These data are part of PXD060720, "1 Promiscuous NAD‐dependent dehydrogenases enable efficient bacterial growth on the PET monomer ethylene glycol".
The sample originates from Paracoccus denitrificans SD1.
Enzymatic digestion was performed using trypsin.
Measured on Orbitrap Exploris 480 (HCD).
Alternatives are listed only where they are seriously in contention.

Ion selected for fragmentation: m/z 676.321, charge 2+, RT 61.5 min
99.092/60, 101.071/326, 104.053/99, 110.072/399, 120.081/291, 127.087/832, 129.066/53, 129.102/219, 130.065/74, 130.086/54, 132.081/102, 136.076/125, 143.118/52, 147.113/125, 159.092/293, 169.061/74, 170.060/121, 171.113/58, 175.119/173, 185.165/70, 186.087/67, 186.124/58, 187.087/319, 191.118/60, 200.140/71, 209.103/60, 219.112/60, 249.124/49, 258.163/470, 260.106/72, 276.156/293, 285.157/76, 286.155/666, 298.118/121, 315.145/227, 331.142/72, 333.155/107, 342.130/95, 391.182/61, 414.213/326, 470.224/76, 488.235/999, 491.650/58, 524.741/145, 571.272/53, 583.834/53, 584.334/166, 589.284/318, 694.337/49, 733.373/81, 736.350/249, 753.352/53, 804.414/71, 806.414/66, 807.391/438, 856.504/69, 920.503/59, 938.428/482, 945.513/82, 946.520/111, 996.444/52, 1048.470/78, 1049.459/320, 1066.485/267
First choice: VWQMAFTPDEK, very high, 99%
Modifications: none | Elemental formula: C62H90N14O18S | Bonds covered: 9 of 10 | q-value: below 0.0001 | Order not shown by the fragments: V1-W2
Ion assignments: y4+ = 488.24, b2+ = 286.16, y8+ = 938.43, a2+ = 258.16, y7+ = 807.39, imm Q = 101.07, b3+ = 414.21, y9-NH3+ = 1049.46, y5+ = 589.28, imm W = 159.09, y2+ = 276.16, imm F = 120.08, y9+ = 1066.49, y6+ = 736.35, internal-WQ = 315.15, y1-H2O+ = 129.10, y9-H2O++ = 524.74, y1+ = 147.11, imm M = 104.05, internal-PDE = 342.13, y9-H2O+ = 1048.47, y4-H2O+ = 470.22, internal-QM = 260.11, internal-QMA = 331.14, y3+ = 391.18, internal-AF-CO = 191.12, internal-AF = 219.11, y1-NH3+ = 130.09, y5-H2O+ = 571.27, internal-FT = 249.12